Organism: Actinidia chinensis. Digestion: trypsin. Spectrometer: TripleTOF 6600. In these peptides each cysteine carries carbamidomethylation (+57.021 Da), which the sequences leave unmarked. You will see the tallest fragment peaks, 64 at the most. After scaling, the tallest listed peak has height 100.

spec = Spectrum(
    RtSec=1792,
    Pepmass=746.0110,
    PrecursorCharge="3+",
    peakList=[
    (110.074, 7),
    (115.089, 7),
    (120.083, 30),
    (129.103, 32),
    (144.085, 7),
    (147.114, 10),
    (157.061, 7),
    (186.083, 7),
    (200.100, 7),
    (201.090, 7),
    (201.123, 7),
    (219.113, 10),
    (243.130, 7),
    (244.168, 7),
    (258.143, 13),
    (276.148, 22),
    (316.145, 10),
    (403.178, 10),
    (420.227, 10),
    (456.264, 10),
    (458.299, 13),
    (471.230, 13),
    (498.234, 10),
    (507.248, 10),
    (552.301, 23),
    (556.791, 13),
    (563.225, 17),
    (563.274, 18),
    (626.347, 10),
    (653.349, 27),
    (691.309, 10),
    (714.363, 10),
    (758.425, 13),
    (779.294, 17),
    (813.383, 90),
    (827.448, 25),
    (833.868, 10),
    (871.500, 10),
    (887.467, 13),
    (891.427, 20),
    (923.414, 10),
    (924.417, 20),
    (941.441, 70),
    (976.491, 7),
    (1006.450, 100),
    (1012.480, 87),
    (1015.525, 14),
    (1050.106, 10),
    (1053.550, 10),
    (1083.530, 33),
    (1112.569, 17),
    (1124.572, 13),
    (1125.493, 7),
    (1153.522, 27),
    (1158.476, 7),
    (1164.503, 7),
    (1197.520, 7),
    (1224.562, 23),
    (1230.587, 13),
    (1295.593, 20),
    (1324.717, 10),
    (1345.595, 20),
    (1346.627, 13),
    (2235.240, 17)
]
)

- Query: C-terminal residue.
  Residue: lysine (K).

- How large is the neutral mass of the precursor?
  2235.011 Da, from (m/z − 1.00728) × 3.

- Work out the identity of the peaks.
  147.11 -> y1 | 552.30 -> y4 | 653.35 -> y5 | 813.38 -> y6 | 941.44 -> y7 | 471.23 -> y7 2+ | 1012.48 -> y8 | 1083.53 -> y9 | 1230.59 -> y10 | 1345.60 -> y11 | 691.31 -> b6 | 891.43 -> b8 | 1006.45 -> b9 | 1153.52 -> b10 | 1224.56 -> b11 | 1295.59 -> b12 | 924.42 -> b16 2+ | 129.10 -> y1-H2O | 258.14 -> y2-H2O | 923.41 -> y7-H2O | 498.23 -> y8-NH3 2+ | 833.87 -> b15-H2O 2+ | 201.12 -> int. SL | 219.11 -> int. FA | 507.25 -> int. TYLE | 120.08 -> imm F

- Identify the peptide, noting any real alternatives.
  VKSECSSLDFAAQCTYLEK, 99%

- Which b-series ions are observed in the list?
  b6, b8, b9, b10, b11, b12 and b16.

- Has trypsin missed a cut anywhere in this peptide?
  Missed cleavages: 1; C-terminal to K2.

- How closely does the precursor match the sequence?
  Calculated m/z: 746.0135; error: -3.4 ppm.